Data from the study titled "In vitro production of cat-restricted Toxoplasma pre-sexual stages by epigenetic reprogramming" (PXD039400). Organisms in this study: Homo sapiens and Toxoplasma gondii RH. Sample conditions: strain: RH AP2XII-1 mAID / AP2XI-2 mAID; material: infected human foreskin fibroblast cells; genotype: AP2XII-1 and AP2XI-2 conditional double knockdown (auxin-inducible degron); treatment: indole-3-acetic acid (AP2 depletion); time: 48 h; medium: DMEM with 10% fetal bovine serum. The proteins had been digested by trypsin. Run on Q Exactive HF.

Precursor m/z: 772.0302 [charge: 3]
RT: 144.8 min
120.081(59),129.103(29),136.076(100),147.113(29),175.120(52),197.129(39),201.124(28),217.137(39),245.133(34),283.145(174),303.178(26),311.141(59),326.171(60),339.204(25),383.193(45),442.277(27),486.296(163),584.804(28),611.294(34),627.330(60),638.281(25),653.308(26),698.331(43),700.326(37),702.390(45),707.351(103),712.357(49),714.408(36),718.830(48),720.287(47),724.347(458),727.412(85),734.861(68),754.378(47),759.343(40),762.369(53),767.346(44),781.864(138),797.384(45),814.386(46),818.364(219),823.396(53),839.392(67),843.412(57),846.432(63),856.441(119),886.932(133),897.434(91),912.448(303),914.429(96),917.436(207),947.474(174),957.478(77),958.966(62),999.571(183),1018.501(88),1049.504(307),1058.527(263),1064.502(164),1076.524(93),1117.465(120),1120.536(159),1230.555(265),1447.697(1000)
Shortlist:
* YFSSGPLDPETAHGYTMELAK (near certain)
Elemental formula: C104H152N24O34S | Error: +2.8 ppm | Bonds covered: 10 of 20 | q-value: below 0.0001 | Source protein: Dihydroorotate dehydrogenase (quinone), mitochondrial (BN1205_008750, B9QHU4) | Organism: Toxoplasma gondii | Neutral mass: 2313.069 Da
Fragment matches: 147.113: y1, 912.448: y8, 1049.504: y9, 1120.536: y10, 611.294: y11 2+, 1447.697: y13, 724.347: y13 2+, 781.864: y14 2+, 886.932: y16 2+, 958.966: y18 2+, 311.141: b2, 129.103: y1-H2O, 201.124: y2-NH3, 283.145: a2, 326.171: PLD internal, 383.193: GPLD internal, 120.081: immonium F, 136.076: immonium Y